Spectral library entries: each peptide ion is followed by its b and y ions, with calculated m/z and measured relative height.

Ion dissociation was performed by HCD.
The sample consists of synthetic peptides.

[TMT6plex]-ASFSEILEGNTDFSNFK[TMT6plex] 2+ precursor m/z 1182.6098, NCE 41
301.21=500 [b1]; 376.28=370 [y1]; 388.24=530 [b2];
523.34=200 [y2]; 535.31=340 [b3]; 622.34=440 [b4];
637.39=100 [y3]; 751.38=1000 [b5]; 864.47=300 [b6];
871.49=100 [y5]; 977.55=110 [b7]; 986.51=20 [y6];
1106.59=50 [b8]; 1163.61=20 [b9]; 1258.63=20 [y9];
1277.66=10 [b10]

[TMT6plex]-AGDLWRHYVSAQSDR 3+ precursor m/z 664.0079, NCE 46
175.12=1000 [y1]; 290.15=50 [y2]; 301.21=170 [b1];
332.16=20 [y6^2+]; 358.23=80 [b2]; 377.18=50 [y3];
463.22=30 [y8^2+]; 464.76=130 [b6^2+]; 473.26=900 [b3];
505.24=30 [y4]; 533.29=90 [b7^2+]; 576.27=60 [y5];
586.34=280 [b4]; 614.82=50 [b8^2+]; 663.31=130 [y6];
707.88=20 [b10^2+]; 759.38=30 [y12^2+]; 762.37=110 [y7];
772.42=70 [b5]; 908.45=20 [b14^2+]; 925.44=120 [y8];
1062.50=60 [y9]

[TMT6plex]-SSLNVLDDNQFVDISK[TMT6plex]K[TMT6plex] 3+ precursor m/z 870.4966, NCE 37
317.20=160 [b1]; 367.27=40 [y2^2+]; 376.28=300 [y1];
404.23=240 [b2]; 410.79=140 [y3^2+]; 467.33=1000 [y4^2+];
517.32=220 [b3]; 524.84=190 [y5^2+]; 574.38=160 [y6^2+];
631.36=680 [b4]; 647.91=170 [y7^2+]; 711.94=80 [y8^2+];
730.43=650 [b5]; 733.53=100 [y2]; 768.96=230 [y9^2+];
820.57=330 [y3]; 826.47=160 [y10^2+]; 843.51=300 [b6];
883.99=60 [y11^2+]; 933.65=180 [y4]; 940.53=100 [y12^2+];
958.54=260 [b7]; 990.06=30 [y13^2+]; 1047.09=40 [y14^2+];
1048.68=290 [y5]; 1073.57=230 [b8]; 1103.63=10 [y15^2+];
1117.61=10 [b16^2+]; 1147.14=20 [y16^2+]; 1147.75=180 [y6];
1187.61=100 [b9]; 1294.81=100 [y7]; 1315.67=60 [b10];
1462.74=30 [b11]; 1676.83=30 [b13]

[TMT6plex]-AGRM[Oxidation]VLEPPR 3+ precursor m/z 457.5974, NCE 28
175.12=140 [y1]; 185.12=10 [y3^2+]; 257.67=230 [b3^2+];
272.17=10 [y2]; 331.19=90 [b4^2+]; 369.22=870 [y3];
380.72=20 [b5^2+]; 437.26=60 [b6^2+]; 498.27=120 [y4];
501.78=1000 [b7^2+]; 550.31=150 [b8^2+]; 598.84=50 [b9^2+];
611.35=150 [y5]; 710.42=80 [y6]; 857.45=30 [y7]

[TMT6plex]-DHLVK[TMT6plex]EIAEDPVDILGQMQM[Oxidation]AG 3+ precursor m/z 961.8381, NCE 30
147.08=30 [y2]; 294.11=200 [y3]; 345.20=100 [b1];
422.17=70 [y4]; 482.26=40 [b2]; 526.34=40 [b5^2+];
553.21=50 [y5]; 590.86=110 [b6^2+]; 595.34=40 [b3];
647.40=140 [b7^2+]; 682.92=120 [b8^2+]; 694.41=30 [b4];
738.29=20 [y7]; 747.44=160 [b9^2+]; 804.95=920 [b10^2+];
851.38=20 [y8]; 853.48=60 [b11^2+]; 903.01=150 [b12^2+];
960.53=1000 [b13^2+]; 1017.07=380 [b14^2+]; 1073.61=180 [b15^2+];
1102.12=120 [b16^2+]; 1166.15=140 [b17^2+]; 1180.71=10 [b6];
1231.67=40 [b18^2+]; 1293.79=10 [b7]; 1295.70=20 [b19^2+];
1493.87=10 [b9]; 1608.90=30 [b10]

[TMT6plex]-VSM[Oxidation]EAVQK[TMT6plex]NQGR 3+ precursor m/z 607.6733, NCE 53
175.12=880 [y1]; 232.14=310 [y2]; 329.24=1000 [b1];
360.20=250 [y3]; 416.27=730 [b2]; 474.24=280 [y4];
480.28=60 [y6^2+]; 529.82=50 [y7^2+]; 563.31=130 [b3];
565.34=130 [y8^2+]; 629.86=50 [y9^2+]; 674.39=50 [b8^2+];
692.35=130 [b4]; 731.41=20 [b9^2+]; 763.39=30 [b5];
831.50=80 [y5]; 959.56=50 [y6]; 1058.63=30 [y7];
1129.66=50 [y8]

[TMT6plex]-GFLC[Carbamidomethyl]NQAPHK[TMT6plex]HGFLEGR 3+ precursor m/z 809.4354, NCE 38
175.12=350 [y1]; 232.14=620 [y2]; 287.19=600 [b1];
361.18=80 [y3]; 434.26=1000 [b2]; 474.27=100 [y4];
547.34=720 [b3]; 586.84=20 [y8^2+]; 621.34=80 [y5];
655.37=40 [y9^2+]; 678.36=290 [y6]; 703.90=60 [y10^2+];
707.37=390 [b4]; 815.42=320 [y7]; 821.42=400 [b5];
860.47=30 [y13^2+]; 949.48=330 [b6]; 1020.51=220 [b7];
1117.57=20 [b8]; 1172.67=70 [y8]; 1254.63=50 [b9];
1309.73=50 [y9]; 1406.79=120 [y10]

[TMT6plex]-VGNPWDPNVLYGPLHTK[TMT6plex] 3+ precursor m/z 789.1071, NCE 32
307.69=190 [y3^2+]; 329.24=50 [b1]; 364.24=20 [y4^2+];
376.28=170 [y1]; 386.26=30 [b2]; 412.76=180 [y5^2+];
441.27=250 [y6^2+]; 477.32=340 [y2]; 500.30=290 [b3];
522.81=190 [y7^2+]; 579.35=90 [y8^2+]; 597.36=30 [b4];
614.38=280 [y3]; 628.88=40 [y9^2+]; 685.90=10 [y10^2+];
727.47=60 [y4]; 734.43=250 [y11^2+]; 824.52=250 [y5];
881.54=410 [y6]; 898.46=1000 [b6]; 933.51=30 [y14^2+];
945.00=20 [b15^2+]; 995.51=20 [b7]; 1044.60=300 [y7];
1109.56=170 [b8]; 1157.69=110 [y8]; 1208.63=110 [b9];
1256.76=20 [y9]; 1321.71=80 [b10]; 1467.85=30 [y11];
1484.77=40 [b11]; 1541.80=30 [b12]